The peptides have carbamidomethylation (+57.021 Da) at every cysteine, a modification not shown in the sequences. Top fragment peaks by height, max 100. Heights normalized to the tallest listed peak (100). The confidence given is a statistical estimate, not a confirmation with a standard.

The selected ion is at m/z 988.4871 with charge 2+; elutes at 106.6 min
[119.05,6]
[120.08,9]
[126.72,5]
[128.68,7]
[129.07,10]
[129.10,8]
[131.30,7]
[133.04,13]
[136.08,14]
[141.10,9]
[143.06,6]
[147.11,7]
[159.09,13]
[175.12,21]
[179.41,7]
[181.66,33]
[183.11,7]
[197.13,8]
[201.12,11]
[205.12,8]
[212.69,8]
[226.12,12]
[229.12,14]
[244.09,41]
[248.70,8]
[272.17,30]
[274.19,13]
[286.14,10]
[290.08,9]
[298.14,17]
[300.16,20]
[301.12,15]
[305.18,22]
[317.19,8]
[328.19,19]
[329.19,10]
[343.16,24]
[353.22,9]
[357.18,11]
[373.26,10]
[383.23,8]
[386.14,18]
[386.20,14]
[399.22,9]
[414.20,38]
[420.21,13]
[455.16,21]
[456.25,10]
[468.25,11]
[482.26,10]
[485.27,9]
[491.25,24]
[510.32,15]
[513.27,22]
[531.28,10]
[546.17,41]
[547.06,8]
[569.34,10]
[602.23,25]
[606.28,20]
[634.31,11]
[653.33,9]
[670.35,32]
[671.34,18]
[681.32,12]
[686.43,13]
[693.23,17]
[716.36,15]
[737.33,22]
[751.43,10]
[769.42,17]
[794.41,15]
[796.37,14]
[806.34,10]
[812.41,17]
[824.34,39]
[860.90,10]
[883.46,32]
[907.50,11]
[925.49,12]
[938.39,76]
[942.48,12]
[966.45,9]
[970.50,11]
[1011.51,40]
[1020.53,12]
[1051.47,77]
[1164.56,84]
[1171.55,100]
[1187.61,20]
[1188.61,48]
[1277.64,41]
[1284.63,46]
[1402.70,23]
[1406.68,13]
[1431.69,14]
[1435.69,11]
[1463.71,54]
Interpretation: GADLGVGEILLNSMDADGTK, almost certain
Elemental formula: C82H138N22O32S
Theoretical neutral mass: 1974.9568 Da
Error: +1.4 ppm
Matched intensity: 41%
Cleavages seen: 16 of 19
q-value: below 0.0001
Species: Mycobacterium tuberculosis
Observed mass: 1974.960 Da
Ion assignments: y1 147.11, y3 305.18, y4 420.21, y5 491.25, y6 606.28, y8 824.34, y9 938.39, y10 1051.47, y11 1164.56, y12 1277.64, y13 1406.68, y14 1463.71, b2 129.07, b3 244.09, b4 357.18, b5 414.20, b6 513.27, b9 812.41, b10 925.49, y1-H2O 129.10, y8-H2O 806.34, b8-H2O 681.32, b9-H2O 794.41, b10-H2O 907.50, a4 329.19, a5 386.20, a6 485.27, int. DLG 286.14, int. ADL 300.16, int. GVGE 343.16, int. VGEI 399.22

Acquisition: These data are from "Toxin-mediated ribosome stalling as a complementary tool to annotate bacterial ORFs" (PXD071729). The sample analysed here came from Mycobacterium tuberculosis H37Rv. Enzymatic digestion was performed using trypsin. MS instrument: Orbitrap Eclipse.